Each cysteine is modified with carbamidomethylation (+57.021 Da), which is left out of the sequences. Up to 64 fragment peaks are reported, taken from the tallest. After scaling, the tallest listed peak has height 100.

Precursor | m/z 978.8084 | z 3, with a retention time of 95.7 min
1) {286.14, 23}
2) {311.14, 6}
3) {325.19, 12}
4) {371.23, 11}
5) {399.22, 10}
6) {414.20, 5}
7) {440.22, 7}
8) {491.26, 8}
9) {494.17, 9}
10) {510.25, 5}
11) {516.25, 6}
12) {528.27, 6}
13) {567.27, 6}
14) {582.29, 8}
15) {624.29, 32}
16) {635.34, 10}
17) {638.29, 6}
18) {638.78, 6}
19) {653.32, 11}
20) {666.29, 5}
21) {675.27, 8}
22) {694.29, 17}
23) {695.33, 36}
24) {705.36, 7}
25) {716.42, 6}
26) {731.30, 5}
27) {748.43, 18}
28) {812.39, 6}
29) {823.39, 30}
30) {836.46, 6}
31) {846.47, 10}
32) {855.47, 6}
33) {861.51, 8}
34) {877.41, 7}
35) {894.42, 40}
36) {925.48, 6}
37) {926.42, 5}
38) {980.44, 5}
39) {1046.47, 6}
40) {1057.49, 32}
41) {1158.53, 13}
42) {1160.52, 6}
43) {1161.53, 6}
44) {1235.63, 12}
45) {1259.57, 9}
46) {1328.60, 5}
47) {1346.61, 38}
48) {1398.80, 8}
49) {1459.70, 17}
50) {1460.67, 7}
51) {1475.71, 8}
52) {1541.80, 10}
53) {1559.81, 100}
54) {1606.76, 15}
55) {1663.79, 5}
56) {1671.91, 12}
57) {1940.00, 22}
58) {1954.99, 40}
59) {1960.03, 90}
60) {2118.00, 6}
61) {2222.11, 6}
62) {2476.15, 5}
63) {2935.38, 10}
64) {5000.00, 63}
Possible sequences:
  TVFGCEPEQVNALFALTYAQAGGGFMR 90%
Elemental formula: C131H196N34O39S2
Calculated monoisotopic mass: 2933.3840 Da
Error: +6.6 ppm
Matched intensity: 25%
Bond coverage: 10 of 26
Neutral mass: 2933.403 Da
Interpreted peaks: internal FGCE = 494.17, y4+ = 510.25, y5+ = 567.27, y6+ = 624.29, a6+ = 666.29, b6+ = 694.29, y7+ = 695.33, y8+ = 823.39, y9-NH3+ = 877.41, y9+ = 894.42, y10+ = 1057.49, y11+ = 1158.53, b15+ = 1663.79
Probably mixed in: GIDIPNIDCVILYDLPK [z=2] - b3+ = 286.14, b4+ = 399.22, y5+ = 635.34, y6+ = 748.43, y7+ = 861.51, y10+ = 1235.63, y13+ = 1559.81

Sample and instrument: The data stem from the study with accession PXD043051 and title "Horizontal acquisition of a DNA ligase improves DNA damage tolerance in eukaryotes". This one is from Adineta vaga. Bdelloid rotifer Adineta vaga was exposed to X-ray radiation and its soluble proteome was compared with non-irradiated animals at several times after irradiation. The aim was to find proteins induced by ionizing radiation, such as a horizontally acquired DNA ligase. Proteolysis: trypsin. Which instrument? timsTOF Pro.